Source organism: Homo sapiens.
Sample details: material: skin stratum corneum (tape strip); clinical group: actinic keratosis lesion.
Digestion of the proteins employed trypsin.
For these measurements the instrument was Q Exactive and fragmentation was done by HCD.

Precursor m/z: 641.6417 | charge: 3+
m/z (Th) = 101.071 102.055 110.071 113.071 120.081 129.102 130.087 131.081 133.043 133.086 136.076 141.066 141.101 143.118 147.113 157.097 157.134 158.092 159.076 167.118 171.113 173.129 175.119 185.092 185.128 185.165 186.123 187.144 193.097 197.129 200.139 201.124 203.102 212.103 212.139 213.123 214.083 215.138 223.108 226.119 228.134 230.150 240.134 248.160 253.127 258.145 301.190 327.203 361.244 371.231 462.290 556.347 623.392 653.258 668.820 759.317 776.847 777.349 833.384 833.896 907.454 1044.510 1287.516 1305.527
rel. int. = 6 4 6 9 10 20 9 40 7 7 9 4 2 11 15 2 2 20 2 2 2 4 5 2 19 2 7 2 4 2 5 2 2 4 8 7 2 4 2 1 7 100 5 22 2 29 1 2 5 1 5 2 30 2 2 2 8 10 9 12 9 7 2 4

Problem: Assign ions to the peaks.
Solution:
147.11 → y1
248.16 → y2
361.24 → y3
462.29 → y4
907.45 → y8
1044.51 → y9
776.85 → y14^2+
833.38 → y15^2+
159.08 → b1
258.15 → b2
371.23 → b3
129.10 → y1-H2O
130.09 → y1-NH3
240.13 → b2-H2O
131.08 → a1
230.15 → a2
143.12 → int. IG-CO
171.11 → int. IG
187.14 → int. LT-CO
197.13 → int. LT-H2O
215.14 → int. LT
110.07 → Imm-H
120.08 → Imm-F
133.04 → Imm-C(cam)
777.35 → y14^2+ isotope

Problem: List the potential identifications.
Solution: (+57.02)-TVIGC(+57.02)SGFHGDC(+57.02)LTLTK
Confidence: probable, 90%

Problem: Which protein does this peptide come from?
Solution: Proteasome subunit beta type-1 (PSMB1, P20618), residues 78 to 94.

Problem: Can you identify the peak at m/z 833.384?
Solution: The peak at m/z 833.384 belongs to y15^2+, i.e. the last 15 residues (IGCSGFHGDCLTLTK), charge 2+.

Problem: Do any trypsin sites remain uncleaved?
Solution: The peptide contains none.

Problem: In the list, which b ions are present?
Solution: b1, b2 and b3.